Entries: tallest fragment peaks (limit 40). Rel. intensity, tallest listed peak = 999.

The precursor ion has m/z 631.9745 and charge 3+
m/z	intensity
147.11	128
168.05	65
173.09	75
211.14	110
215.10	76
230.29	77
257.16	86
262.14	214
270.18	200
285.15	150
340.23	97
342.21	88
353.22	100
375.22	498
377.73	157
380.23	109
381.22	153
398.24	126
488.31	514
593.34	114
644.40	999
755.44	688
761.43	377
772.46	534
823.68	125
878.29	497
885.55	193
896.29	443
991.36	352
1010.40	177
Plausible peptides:
  TGGSM(ox)DDSELIQGVIIDK (strong)
Modifications: oxidation on M5 | Elemental formula: C78H132N20O32S | Calculated monoisotopic mass: 1892.9037 Da | Mass error: -1.1 ppm | Matched intensity: 77% | Backbone bonds with an ion: 8 of 17
Fragment matches: y1 (147.11), y2 (262.14), int. GVI (270.18), int. QGV (285.15), int. IID (342.21), y3 (375.22), y7-H2O²⁺ (377.73), int. IQGV (398.24), y4 (488.31), y6 (644.40), y7-NH3 (755.44), y7 (772.46), b9-H2O (878.29), y8 (885.55), b9 (896.29), b10-H2O (991.36)

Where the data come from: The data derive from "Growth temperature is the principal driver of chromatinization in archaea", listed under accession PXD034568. Experimental condition: organism: Methanomassiliicoccus luminyensis; strain: DSM 25720; material: cells; extract: whole cell extract; time: 10 days growth. The proteins were cleaved with trypsin. Setup: Q Exactive, HCD.